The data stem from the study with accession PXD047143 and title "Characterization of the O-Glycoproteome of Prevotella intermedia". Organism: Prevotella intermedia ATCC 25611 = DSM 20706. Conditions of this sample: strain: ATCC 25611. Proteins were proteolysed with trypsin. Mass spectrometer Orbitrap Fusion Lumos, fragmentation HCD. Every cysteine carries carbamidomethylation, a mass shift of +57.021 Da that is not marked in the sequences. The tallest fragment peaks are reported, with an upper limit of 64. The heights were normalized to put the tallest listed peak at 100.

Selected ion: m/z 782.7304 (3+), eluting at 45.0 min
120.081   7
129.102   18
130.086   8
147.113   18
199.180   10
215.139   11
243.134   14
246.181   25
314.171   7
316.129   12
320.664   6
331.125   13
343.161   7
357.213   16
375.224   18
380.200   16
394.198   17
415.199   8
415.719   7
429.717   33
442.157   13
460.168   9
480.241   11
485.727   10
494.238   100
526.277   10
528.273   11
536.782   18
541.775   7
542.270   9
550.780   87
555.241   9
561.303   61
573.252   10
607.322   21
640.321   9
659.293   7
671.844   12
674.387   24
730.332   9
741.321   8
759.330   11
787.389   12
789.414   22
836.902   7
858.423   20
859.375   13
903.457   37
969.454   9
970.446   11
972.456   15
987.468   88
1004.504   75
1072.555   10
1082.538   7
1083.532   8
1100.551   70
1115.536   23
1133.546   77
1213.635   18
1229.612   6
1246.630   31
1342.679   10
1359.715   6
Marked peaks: {"b8++": 494.24, "b8": 987.47, "b9++": 550.78, "y9": 1133.55, "y8": 1004.50, "b9": 1100.55, "y4": 561.30, "y7": 903.46, "b7++": 429.72, "y10": 1246.63, "y2": 246.18, "y5": 674.39, "y9-H2O": 1115.54, "y6": 789.41, "b10++": 607.32, "b7": 858.42, "y1-H2O": 129.10, "y1": 147.11, "b10": 1213.64, "y3": 375.22, "b6++": 394.20, "y3-H2O": 357.21, "EL internal": 243.13, "TND internal": 331.13, "WE internal": 316.13, "b6": 787.39, "b11++": 671.84, "b8-NH3": 970.45, "EL-CO internal": 215.14, "a9": 1072.56, "b4": 526.28, "b11": 1342.68, "b8-NH3++": 485.73, "PYHNFA internal": 730.33, "b5": 640.32, "b9-NH3++": 542.27, "b8-H2O": 969.45, "ETND internal": 460.17, "y1-NH3": 130.09, "b9-NH3": 1083.53, "DIW internal": 415.20, "PYHNF internal": 659.29, "b14++": 836.90, "b9-H2O": 1082.54, "NDI internal": 343.16, "imm F": 120.08, "b9-H2O++": 541.78, "AEL internal": 314.17, "y10-NH3": 1229.61, "y11": 1359.72, "b5++": 320.66}
Call: KPYHNFAELLETNDIWEVK
Conf.: confident
Explained intensity: 89%; Bonds covered: 15 of 18; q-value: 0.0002; Measured neutral mass: 2345.169 Da; Order not fixed by the main ion series: K1-H4